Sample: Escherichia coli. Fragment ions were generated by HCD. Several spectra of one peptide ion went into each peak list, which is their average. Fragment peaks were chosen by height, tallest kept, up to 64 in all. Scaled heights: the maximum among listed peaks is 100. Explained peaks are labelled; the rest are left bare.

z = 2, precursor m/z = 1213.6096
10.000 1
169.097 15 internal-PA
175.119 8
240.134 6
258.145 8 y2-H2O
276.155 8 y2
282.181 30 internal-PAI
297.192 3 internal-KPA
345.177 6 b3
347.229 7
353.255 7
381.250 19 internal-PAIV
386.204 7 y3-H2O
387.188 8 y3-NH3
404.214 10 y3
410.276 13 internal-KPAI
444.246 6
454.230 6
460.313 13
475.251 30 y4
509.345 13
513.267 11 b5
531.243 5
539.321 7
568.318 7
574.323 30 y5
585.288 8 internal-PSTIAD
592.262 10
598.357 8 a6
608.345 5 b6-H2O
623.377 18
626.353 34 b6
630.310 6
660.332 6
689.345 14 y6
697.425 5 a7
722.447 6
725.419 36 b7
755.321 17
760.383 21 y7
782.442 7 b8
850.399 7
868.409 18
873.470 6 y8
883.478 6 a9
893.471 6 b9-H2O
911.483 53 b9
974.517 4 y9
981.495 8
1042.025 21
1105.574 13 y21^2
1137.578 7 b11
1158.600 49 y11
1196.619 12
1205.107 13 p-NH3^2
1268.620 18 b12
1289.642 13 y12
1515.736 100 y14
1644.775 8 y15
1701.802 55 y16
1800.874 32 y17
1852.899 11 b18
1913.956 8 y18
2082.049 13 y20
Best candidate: SEKPAIVGEPEMPSTIADVAQEK
Assignment confidence: confident
Other contenders: none close
Mods: none
Molecular formula: C104H172N26O38S
Calculated mass: 2425.2047 Da
Intensity explained: 78%
Cleavages seen: 17 of 22
Protein's organism: Escherichia coli
Stretches of unproven order: S1-E2, P4-A5, P10-E11, P13-S14, E22-K23